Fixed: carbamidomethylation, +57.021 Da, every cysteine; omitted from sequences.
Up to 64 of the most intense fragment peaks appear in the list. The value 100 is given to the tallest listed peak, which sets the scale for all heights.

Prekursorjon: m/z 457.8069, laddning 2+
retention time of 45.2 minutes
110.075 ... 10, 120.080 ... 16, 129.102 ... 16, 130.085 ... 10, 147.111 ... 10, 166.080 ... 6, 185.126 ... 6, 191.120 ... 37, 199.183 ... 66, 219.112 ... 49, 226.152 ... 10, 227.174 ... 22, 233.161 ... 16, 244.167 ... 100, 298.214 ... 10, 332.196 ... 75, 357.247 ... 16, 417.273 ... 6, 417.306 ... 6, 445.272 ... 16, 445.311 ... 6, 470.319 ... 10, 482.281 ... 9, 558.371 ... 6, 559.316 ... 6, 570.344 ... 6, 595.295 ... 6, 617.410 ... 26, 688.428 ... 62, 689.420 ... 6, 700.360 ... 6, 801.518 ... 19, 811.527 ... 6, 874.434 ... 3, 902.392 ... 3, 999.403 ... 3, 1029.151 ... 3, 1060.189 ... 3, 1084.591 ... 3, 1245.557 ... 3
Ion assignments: 147.111 y1 +K; 244.167 y2 +P; 357.247 y3 +L; 617.410 y5 +FL; 688.428 y6 +A; 801.518 y7 +L; 227.174 b2 +LL; 298.214 b3 +A; 445.272 b4 +F; 558.371 b5 +L; 129.102 y1-H2O; 130.085 y1-NH3; 226.152 y2-H2O; 199.183 a2; 185.126 internal LA; 219.112 internal AF; 332.196 internal LAF; 120.080 Imm-F
Candidates, best first:
1. LLAFLLPK (confidence 0.99)
Chemical formula: C47H79N9O9

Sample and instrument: The material is from Oryctolagus cuniculus cuniculus. Sample conditions: strain: paternal line R; material: spermatozoa. Protein digestion was performed with trypsin. MS/MS acquired on TripleTOF 5600.